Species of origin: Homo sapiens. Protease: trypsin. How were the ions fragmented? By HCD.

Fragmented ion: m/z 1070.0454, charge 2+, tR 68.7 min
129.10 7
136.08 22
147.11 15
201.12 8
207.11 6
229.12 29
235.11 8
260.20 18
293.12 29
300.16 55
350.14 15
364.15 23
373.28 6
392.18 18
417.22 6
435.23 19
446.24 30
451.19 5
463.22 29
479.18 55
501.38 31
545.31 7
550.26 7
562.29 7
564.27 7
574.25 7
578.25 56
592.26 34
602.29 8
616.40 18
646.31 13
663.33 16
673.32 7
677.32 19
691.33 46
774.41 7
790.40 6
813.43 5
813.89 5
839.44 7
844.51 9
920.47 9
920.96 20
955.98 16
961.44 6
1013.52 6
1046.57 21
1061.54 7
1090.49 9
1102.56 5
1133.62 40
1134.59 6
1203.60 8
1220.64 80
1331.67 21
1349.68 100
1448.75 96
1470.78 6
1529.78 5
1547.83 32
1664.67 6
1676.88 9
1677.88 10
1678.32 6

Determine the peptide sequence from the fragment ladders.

Precursor at m/z 1070.0454 and 2+, hence neutral mass 2138.076 Da.

y-ion ladder, read starting at the C-terminus, from H2O plus a proton (19.018):
y1 147.11: +128.09 = K
y2 260.20: +113.09 = L/I
y3 373.28: +113.08 = L/I
y4 501.38: +128.10 = K
y5 616.40: +115.02 = D
y7 844.51: +228.11 = a gap that fits D + L/I, or E + V, or M + P (order open)
y9 1046.57: +202.06 = a gap that fits A + M, or D + S (order open)
y10 1133.62: +87.05 = S
y11 1220.64: +87.02 = S
y12 1349.68: +129.04 = E
y13 1448.75: +99.07 = V
y14 1547.83: +99.08 = V
y15 1676.88: +129.05 = E
Step from the last y ion to MH+: 462.20 = an unresolved gap

b ions read from the N-terminal end; the starting point is a proton (1.007):
b2 229.12: +228.11 = a gap that fits D + L/I, or E + V, or M + P (order open)
b3 300.16: +71.04 = A
b4 463.22: +163.06 = Y
b5 592.26: +129.04 = E
b6 691.33: +99.07 = V
b7 790.40: +99.07 = V

Partial sequence: [228.11]AYEVVESS[202.06][228.11]DKLLK. L is written for L/I.

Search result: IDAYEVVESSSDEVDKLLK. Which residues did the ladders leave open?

ID accounts for the 228.11 gap (calc. 228.111).
SD accounts for the 202.06 gap (calc. 202.059).
EV accounts for the 228.11 gap (calc. 228.111).
Whole peptide: calculated 2138.063 Da, measured 2138.076.

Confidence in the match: 99%
Fragment matches: [(129.10, "y1-H2O"), (136.08, "Imm-Y"), (147.11, "y1"), (201.12, "a2"), (207.11, "AY-CO internal"), (229.12, "b2"), (235.11, "AY internal"), (260.20, "y2"), (293.12, "YE internal"), (300.16, "b3"), (350.14, "DAY internal"), (364.15, "AYE internal"), (373.28, "y3"), (392.18, "YEV internal"), (435.23, "a4"), (463.22, "b4"), (479.18, "DAYE internal"), (501.38, "y4"), (564.27, "a5"), (574.25, "b5-H2O"), (592.26, "b5"), (616.40, "y5"), (663.33, "a6"), (673.32, "b6-H2O"), (691.33, "b6"), (774.41, "y14++"), (790.40, "b7"), (844.51, "y7"), (920.47, "y16++"), (955.98, "y17++"), (1046.57, "y9"), (1061.54, "prec-NH3++"), (1133.62, "y10"), (1203.60, "y11-NH3"), (1220.64, "y11"), (1331.67, "y12-H2O"), (1349.68, "y12"), (1448.75, "y13"), (1547.83, "y14"), (1676.88, "y15"), (1677.88, "y15 isotope")]